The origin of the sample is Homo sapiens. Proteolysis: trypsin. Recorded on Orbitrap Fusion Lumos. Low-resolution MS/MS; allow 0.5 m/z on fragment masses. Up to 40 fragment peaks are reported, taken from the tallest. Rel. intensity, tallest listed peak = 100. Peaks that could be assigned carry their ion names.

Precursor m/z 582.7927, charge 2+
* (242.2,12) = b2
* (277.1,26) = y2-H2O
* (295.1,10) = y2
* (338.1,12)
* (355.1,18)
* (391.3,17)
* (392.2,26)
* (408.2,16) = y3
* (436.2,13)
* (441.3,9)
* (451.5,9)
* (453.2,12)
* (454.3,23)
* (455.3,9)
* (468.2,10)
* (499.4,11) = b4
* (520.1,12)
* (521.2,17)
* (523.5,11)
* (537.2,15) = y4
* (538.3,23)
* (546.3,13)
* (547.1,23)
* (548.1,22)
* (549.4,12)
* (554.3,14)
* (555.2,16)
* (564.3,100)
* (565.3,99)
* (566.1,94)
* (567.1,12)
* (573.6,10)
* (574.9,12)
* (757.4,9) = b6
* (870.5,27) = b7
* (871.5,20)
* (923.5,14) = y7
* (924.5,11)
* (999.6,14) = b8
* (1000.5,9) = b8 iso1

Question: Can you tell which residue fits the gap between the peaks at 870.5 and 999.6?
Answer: Gap of 129.1 observed, consistent with residue mass 129.0 for glutamate (E).

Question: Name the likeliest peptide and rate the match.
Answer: LQKEEEIEF (99%)

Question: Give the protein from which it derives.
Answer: Isoleucine--tRNA ligase, cytoplasmic (IARS1, P41252), residues 670 to 678.

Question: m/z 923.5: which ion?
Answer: The peak at m/z 923.5 is y7: the last 7 residues (KEEEIEF), charge 1+.

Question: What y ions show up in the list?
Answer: y2, y3, y4 and y7.

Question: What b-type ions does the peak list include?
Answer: b2, b4, b6, b7 and b8.